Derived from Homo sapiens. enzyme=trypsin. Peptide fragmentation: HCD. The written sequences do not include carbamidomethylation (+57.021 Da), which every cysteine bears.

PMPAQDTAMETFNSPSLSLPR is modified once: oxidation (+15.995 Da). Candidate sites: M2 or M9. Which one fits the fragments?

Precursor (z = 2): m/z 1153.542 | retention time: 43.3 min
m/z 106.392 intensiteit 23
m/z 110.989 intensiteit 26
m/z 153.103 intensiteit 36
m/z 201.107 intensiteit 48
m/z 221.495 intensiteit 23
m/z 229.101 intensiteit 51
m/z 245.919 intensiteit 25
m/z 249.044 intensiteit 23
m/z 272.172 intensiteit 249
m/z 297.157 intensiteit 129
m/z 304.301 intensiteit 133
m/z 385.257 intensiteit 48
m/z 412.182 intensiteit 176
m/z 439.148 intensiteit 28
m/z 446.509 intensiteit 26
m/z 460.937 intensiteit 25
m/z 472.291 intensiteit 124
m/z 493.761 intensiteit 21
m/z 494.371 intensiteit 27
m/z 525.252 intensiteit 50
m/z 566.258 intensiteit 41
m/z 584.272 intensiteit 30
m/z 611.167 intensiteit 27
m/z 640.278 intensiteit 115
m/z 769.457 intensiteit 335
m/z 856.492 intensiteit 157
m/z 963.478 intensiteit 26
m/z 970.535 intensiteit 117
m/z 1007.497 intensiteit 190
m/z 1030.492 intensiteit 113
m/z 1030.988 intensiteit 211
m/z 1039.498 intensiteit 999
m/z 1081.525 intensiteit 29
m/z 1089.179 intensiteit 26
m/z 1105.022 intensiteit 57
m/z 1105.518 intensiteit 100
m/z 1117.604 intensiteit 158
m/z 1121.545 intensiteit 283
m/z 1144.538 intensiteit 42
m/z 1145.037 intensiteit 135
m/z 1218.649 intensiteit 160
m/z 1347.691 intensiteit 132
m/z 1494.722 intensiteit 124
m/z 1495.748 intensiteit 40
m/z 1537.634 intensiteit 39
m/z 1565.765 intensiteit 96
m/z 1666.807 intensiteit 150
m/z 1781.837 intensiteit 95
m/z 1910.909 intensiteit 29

Modification at M9 explains y19++ at 1039.498, y13+ at 1494.722 and y15+ at 1666.807; modification at M2 does not. The position is M9, as in PMPAQDTAM[Oxidation]ETFNSPSLSLPR.

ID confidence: 99%
Fragment ions: a2+ 201.107, b2+ 229.101, y2+ 272.172, int PAQ 297.157, y3+ 385.257, int PAQD 412.182, y4+ 472.291, b5+ 525.252, int PAQDTA 584.272, b6+ 640.278, y7+ 769.457, y8+ 856.492, y9+ 970.535, y19-CH4SO++ 1007.497, y19-H2O++ 1030.492, y19-NH3++ 1030.988, y19++ 1039.498, y20++ 1105.022, y20++ M+1 1105.518, y10+ 1117.604, precursor-CH4SO++ 1121.545, precursor-H2O++ 1144.538, precursor-NH3++ 1145.037, y11+ 1218.649, y12+ 1347.691, y13+ 1494.722, b14+ 1537.634, y14+ 1565.765, y15+ 1666.807, y16+ 1781.837